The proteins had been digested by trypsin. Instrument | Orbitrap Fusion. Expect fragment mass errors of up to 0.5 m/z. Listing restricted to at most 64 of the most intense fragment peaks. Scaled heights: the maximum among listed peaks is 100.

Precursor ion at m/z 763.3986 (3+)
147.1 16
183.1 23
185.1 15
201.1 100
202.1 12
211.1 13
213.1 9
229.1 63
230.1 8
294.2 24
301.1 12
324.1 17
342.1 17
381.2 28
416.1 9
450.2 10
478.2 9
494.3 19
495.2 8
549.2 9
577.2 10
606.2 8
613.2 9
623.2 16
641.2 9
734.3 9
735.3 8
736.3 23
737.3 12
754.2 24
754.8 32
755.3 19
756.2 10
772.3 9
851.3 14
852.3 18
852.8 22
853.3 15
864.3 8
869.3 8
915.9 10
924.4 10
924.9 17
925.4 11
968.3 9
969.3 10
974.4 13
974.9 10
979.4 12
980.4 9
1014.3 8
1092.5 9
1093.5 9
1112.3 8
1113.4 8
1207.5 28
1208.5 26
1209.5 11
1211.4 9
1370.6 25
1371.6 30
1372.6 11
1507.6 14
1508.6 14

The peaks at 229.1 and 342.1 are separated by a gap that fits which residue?
Taking the difference yields 113.0, in agreement with leucine or isoleucine (L/I), residue mass 113.1.

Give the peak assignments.
- 201.1: a2
- 229.1: b2
- 754.8: y12++
- 1207.5: y10
- 381.2: y3
- 1208.5: y10 isotope
- 1370.6: y11
- 294.2: y2
- 736.3: y6
- 852.8: y14++
- 494.3: y4
- 342.1: b3
- 324.1: b3-H2O
- 924.9: y16++
- 623.2: y5
- 147.1: y1
- 1508.6: y12 isotope
- 851.3: y7
- 1507.6: y12
- 211.1: b2-H2O
- 974.4: y17++
- 979.4: y8
- 737.3: y6 isotope
- 980.4: y8 isotope
- 1092.5: y9
- 495.2: y4 isotope
- 606.2: y5-NH3

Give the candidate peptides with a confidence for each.
  EVIVGSPVHYDIQDLELSFK	confident, 99%

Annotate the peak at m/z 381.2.
m/z 381.2, ion y3, the last 3 residues (SFK), charge 1+.

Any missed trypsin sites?
There are none.

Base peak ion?
m/z 201.1 is a2: the first 2 residues (EV), charge 1+, minus CO.